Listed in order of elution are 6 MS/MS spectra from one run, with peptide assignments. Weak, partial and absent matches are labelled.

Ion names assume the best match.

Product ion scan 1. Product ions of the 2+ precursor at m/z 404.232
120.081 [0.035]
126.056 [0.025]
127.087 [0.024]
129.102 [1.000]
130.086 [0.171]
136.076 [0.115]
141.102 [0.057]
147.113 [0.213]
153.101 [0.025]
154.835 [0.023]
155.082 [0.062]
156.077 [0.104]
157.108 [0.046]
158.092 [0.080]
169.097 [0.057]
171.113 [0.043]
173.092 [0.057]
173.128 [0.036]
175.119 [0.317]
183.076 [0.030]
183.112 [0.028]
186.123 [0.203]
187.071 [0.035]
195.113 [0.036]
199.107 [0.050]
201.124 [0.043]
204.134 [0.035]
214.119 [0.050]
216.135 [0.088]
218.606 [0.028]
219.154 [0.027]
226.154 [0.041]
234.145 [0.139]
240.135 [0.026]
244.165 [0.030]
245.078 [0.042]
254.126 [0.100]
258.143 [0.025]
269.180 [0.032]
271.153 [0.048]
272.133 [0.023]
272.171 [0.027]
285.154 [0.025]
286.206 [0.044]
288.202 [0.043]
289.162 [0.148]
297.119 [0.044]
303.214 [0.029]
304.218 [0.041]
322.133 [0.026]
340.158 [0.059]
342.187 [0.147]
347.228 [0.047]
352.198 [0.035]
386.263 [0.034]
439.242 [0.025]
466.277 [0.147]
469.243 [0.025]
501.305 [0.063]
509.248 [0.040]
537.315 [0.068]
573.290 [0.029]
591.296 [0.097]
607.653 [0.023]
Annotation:
- y1-H2O, 157.108
- y1-NH3, 158.092
- y1, 175.119
- b2-NH3, 254.126
- b2, 271.153
- y2, 272.171
- b3, 342.187
- y3-NH3, 352.198
- b4, 439.242
- y4, 466.277
- y5, 537.315
Matches:
1. NRAPPPR	fair, 70%

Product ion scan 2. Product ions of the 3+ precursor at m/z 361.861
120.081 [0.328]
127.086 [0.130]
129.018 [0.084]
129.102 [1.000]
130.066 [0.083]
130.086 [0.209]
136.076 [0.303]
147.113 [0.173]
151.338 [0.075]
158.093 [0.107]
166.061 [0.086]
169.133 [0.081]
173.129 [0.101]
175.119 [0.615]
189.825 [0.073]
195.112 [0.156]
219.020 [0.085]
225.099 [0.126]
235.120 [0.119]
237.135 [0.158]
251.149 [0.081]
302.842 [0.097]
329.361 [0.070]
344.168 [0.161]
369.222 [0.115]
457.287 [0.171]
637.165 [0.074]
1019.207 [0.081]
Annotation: no ion series assigned
Matches: no confident match

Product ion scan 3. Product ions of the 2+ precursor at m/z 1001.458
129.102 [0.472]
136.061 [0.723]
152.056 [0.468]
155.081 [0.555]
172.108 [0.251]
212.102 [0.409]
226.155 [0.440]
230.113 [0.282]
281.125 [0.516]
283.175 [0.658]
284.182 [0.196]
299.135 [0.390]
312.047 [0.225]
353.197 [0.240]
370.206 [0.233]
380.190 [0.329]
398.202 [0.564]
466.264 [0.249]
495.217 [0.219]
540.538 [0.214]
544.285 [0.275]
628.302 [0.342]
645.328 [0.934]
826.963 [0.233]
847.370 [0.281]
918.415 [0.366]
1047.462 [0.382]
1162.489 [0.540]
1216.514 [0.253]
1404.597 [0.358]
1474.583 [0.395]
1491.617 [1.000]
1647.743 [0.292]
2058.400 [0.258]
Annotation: no ion series assigned
Matches: unidentified

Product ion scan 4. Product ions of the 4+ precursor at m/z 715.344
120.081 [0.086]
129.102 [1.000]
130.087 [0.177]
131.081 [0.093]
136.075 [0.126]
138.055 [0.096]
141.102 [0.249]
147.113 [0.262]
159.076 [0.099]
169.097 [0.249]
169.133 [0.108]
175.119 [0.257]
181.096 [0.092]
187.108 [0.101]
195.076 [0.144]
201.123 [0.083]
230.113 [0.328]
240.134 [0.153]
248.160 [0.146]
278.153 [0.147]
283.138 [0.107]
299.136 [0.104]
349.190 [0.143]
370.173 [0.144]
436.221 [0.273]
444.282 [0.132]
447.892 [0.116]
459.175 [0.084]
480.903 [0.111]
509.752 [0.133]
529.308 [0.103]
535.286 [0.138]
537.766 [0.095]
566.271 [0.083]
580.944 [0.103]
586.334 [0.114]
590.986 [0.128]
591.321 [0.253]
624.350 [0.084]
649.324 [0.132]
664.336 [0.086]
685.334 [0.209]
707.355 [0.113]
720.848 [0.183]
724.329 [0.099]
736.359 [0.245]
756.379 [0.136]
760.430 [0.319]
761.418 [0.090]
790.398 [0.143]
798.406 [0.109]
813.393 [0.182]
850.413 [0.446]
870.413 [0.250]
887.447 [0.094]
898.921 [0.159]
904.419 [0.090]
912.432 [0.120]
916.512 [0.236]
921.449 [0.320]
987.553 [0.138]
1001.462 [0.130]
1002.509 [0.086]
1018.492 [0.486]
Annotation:
- y1-H2O, 129.102
- y1-NH3, 130.087
- Y immonium, 136.075
- y1, 147.113
- y2, 278.153
- y3, 349.190
- b27(3+), 904.419
Matches:
1. GGSGLSSYKEDAEGAAKSLDPLM(+15.99)EVAMK at M+1	speculative, 30%

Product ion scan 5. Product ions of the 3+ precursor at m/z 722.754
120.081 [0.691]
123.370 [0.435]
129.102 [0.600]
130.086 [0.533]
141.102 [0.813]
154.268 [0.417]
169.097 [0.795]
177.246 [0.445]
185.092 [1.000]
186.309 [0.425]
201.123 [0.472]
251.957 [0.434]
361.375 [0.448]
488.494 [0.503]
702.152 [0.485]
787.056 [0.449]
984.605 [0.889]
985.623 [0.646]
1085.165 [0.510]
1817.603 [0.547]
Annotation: no ion series assigned
Matches: unassigned

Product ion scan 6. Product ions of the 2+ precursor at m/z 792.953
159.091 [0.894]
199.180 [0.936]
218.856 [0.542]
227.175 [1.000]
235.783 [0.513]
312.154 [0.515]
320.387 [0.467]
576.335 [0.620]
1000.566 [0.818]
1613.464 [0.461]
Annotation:
- W immonium, 159.091
- a2, 199.180
- b2, 227.175
- PDV internal, 312.154
- y5, 576.335
- y9, 1000.566
Matches:
1. LLATWPDVLLNTTK	tentative, 60%

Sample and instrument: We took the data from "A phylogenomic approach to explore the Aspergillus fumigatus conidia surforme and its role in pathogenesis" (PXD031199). Sample conditions: material: conidial surface peptides (trypsin shaving); medium: potato dextrose agar. The sample was digested using trypsin. Acquisition instrument: Q Exactive HF.